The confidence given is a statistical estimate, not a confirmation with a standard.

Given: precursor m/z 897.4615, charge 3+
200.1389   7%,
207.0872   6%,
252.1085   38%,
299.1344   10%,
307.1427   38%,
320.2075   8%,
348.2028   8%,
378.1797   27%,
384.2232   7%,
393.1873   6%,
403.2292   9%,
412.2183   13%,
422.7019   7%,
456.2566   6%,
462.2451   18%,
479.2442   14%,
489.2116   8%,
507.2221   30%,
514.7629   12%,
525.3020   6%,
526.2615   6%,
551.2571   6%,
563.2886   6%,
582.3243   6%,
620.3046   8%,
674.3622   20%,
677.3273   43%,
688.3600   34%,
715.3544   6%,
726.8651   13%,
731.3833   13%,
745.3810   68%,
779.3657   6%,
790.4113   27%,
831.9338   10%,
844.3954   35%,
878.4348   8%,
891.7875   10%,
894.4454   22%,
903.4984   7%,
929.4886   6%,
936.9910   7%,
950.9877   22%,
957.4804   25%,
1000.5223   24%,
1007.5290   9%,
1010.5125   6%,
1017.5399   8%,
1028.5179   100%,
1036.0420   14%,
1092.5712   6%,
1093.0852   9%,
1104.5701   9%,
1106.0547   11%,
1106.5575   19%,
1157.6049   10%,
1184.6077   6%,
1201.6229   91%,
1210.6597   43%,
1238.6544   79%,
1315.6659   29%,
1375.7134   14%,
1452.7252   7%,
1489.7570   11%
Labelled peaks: y2 at 307.1427, y3 at 378.1797, y4 at 507.2221, y5 at 620.3046, y6 at 677.3273, y7 at 790.4113, y8 at 903.4984, y9 at 1017.5399, y10 at 1104.5701, y11 at 1201.6229, y12 at 1315.6659, y13 at 1452.7252, y13^2 at 726.8651, y15^2 at 831.9338, b4 at 456.2566, b6 at 715.3544, b7 at 844.3954, b7^2 at 422.7019, b8 at 957.4804, b8^2 at 479.2442, b9 at 1028.5179, b9^2 at 514.7629, b10^2 at 563.2886, b11 at 1238.6544, b12 at 1375.7134, b12^2 at 688.3600, b13 at 1489.7570, b13^2 at 745.3810, b16^2 at 894.4454, b17^2 at 950.9877, b18^2 at 1007.5290, b19^2 at 1036.0420, y4-18 at 489.2116, b9-18 at 1010.5125, a8 at 929.4886, a9 at 1000.5223, a11 at 1210.6597, precursor-17^3 at 891.7875, HN internal at 252.1085, NPS internal at 299.1344, PLH internal at 348.2028, PSNI internal at 412.2183, PLHN internal at 462.2451, PSNII internal at 525.3020, PSNIIG internal at 582.3243
Match: AIRDC(cam)VELAPLHNPSNIIGIEAC(cam)K (prob. 0.99)
Calculated mass: 2689.3680 Da
Precursor mass error: -2.0 ppm
Explained intensity: 86%
Bond coverage: 18 of 23
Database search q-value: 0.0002
From protein: Acetate kinase (ackA, O52594)
Location: 112-135
Species: Acetivibrio thermocellus

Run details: Recorded for this sample: organism: SEM1b microbial consortium (Ruminiclostridium thermocellum, Coprothermobacter proteolyticus, Methanothermobacter thermautotrophicus and others); material: cells from culture; medium: spruce cellulose medium; time: 18 h. Digest: trypsin. Instrument: Q Exactive (fragmentation by HCD).